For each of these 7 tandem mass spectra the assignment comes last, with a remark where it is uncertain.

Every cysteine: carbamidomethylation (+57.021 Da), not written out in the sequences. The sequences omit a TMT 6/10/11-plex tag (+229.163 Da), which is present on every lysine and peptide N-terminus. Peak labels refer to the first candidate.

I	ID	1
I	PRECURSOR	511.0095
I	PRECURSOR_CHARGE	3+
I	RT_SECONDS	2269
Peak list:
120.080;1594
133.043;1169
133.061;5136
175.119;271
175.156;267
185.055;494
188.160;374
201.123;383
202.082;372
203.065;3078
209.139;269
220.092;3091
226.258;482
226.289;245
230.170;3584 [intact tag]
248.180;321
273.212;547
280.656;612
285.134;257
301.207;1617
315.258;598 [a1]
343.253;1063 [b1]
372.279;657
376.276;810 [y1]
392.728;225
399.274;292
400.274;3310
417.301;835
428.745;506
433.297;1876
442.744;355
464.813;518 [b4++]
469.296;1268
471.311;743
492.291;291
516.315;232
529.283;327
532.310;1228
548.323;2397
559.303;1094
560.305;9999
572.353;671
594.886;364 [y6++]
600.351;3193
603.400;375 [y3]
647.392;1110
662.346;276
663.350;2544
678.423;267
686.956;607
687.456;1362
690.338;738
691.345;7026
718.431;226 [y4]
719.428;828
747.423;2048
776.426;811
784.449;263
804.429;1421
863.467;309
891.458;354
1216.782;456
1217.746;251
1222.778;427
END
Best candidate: ILKDNIK
ID confidence: about even

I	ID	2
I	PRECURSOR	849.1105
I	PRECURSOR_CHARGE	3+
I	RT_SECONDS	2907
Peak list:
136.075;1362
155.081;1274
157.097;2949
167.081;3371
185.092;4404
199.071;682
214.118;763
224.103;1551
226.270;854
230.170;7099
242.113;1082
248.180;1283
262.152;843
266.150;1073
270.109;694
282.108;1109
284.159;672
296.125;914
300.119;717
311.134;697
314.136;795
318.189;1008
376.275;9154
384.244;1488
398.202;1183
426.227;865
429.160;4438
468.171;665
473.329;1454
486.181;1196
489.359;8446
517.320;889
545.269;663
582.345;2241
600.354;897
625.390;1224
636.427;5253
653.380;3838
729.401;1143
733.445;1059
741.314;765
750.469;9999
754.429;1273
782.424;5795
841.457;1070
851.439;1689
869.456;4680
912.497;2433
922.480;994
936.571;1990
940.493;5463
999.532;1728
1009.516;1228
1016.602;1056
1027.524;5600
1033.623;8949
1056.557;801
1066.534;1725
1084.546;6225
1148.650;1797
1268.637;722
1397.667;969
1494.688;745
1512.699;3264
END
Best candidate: unknown

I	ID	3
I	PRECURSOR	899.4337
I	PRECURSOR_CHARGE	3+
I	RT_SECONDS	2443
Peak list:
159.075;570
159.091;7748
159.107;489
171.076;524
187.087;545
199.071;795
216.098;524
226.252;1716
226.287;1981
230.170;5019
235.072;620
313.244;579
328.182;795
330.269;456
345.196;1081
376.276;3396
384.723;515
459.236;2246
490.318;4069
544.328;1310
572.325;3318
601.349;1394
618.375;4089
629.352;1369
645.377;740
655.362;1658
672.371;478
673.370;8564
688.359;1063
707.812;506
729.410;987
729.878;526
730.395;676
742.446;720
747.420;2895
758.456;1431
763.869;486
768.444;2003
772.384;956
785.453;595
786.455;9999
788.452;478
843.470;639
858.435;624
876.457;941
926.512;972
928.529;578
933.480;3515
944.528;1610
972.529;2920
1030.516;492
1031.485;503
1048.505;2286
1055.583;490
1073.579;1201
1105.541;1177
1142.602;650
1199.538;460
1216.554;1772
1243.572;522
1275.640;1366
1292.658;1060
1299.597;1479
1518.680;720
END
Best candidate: none found

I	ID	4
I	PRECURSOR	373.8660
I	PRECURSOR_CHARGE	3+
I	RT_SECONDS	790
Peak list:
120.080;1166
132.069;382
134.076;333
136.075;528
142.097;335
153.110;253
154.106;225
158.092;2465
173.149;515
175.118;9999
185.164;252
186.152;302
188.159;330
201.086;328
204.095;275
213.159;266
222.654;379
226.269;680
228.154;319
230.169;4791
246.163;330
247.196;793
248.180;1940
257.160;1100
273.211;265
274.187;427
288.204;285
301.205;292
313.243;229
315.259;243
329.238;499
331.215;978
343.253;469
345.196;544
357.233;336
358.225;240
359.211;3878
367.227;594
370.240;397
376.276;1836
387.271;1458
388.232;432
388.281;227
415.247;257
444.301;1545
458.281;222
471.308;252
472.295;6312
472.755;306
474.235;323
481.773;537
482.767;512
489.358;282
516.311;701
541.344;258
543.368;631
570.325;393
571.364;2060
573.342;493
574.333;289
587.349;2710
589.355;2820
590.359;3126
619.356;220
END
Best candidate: none found

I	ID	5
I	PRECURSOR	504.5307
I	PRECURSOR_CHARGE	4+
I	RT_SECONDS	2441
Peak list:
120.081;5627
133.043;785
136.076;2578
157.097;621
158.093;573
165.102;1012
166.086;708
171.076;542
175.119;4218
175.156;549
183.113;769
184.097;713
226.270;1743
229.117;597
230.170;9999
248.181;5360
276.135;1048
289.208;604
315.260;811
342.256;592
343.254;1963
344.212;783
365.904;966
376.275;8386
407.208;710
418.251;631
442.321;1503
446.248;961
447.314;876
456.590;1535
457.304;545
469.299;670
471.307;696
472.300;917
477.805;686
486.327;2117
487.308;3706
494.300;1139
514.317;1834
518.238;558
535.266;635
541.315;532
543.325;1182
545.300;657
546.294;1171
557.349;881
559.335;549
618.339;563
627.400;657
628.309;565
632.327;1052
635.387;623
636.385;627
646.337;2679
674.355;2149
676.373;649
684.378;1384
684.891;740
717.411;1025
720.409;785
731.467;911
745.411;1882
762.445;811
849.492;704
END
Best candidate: no reliable match

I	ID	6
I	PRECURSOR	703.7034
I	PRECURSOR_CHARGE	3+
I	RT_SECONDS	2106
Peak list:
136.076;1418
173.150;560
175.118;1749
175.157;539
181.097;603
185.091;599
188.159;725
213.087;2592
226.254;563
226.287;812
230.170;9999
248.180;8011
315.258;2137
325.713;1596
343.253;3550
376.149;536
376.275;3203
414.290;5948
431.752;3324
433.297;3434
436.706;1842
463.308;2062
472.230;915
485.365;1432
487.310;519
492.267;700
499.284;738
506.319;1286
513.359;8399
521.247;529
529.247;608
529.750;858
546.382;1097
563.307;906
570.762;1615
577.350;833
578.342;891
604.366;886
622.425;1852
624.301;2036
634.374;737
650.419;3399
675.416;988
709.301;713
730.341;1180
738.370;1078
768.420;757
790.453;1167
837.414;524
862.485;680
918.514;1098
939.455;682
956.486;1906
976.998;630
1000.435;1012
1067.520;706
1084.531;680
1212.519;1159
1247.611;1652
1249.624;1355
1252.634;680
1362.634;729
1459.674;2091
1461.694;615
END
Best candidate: unidentified

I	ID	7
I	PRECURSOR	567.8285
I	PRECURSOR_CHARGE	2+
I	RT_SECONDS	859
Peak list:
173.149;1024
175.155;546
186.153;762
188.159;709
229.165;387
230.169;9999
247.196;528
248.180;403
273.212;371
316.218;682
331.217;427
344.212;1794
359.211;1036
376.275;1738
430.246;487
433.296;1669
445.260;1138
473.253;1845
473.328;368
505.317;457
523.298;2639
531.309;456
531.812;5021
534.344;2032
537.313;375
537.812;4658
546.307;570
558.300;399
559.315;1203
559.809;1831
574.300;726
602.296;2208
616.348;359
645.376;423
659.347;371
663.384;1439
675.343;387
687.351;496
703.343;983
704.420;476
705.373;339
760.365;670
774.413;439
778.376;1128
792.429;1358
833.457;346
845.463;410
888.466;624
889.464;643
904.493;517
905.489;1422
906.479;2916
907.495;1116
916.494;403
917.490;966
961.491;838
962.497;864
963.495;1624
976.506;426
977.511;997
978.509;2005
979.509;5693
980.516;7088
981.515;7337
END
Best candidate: unknown

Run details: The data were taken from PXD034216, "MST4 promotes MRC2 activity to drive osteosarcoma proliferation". This one is from Homo sapiens. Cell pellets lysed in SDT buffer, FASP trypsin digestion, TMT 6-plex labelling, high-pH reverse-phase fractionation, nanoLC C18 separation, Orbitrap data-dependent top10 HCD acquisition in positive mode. The sample: strain: SaOS-2; material: osteosarcoma cells; tmt mix: MST4 overexpression and empty vector control, three replicates each. The protease here was trypsin. MS2 spectra: HCD, acquired on Orbitrap Fusion.